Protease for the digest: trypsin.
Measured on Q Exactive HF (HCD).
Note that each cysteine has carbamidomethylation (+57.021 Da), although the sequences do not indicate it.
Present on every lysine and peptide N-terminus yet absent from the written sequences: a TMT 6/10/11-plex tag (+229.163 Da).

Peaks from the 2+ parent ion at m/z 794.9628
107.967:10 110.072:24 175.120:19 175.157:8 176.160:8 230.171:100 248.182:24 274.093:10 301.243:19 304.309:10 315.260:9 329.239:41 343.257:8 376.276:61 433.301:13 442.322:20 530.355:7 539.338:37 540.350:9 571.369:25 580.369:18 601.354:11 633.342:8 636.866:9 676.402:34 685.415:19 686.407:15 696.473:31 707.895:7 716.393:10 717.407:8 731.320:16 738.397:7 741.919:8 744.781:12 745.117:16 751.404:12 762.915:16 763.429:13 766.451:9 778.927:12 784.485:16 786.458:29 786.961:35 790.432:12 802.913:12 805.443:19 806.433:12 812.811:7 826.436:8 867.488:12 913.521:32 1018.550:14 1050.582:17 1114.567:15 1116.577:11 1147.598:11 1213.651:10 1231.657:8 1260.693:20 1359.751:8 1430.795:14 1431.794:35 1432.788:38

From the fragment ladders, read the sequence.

The precursor at m/z 794.9628 with charge 2+ has a neutral mass of 1587.911 Da.

y series, C-terminal end first, starting from the mass of water plus a proton (19.018):
y1 376.276: +357.258 = K(+229.16)
y2 539.338: +163.062 = Y
y3 676.402: +137.064 = H
y4 805.443: +129.041 = E
y6 1018.550: +213.107 = possibly G + R, or N + V
y7 1147.598: +129.048 = E
y8 1260.693: +113.095 = L/I
Last y -> MH+ (whole peptide): 328.23 = V with the terminal +229.16

The b ladder begins at 1.007 (a proton) and is read from the N-terminus:
b1 329.239: +328.232 = V with the terminal +229.16
b2 442.322: +113.083 = L/I
b3 571.369: +129.047 = E
b4 685.415: +114.046 = N
b5 784.485: +99.070 = V
b6 913.521: +129.036 = E
b7 1050.582: +137.061 = H
b8 1213.651: +163.069 = Y
Subtract the last b ion from the whole peptide (MH+, less water): 357.26 = K(+229.16)

The peptide that matches is VLENVEHYK, with a calculated mass of 1587.903 Da. Caveat: nothing in these steps tells L from I.

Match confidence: 0.99
Interpreted peaks:
H immonium 110.072
intact tag 230.171
a1 301.243
b1 329.239
y1 376.276
b2 442.322
y2 539.338
b3 571.369
y3 676.402
b4 685.415
b5-H2O 766.451
b5 784.485
precursor-NH3^2+ 786.458
precursor-NH3^2+ isotope 786.961
y4 805.443
b6 913.521
y6 1018.550
b7 1050.582
y7 1147.598
b8 1213.651
y8 1260.693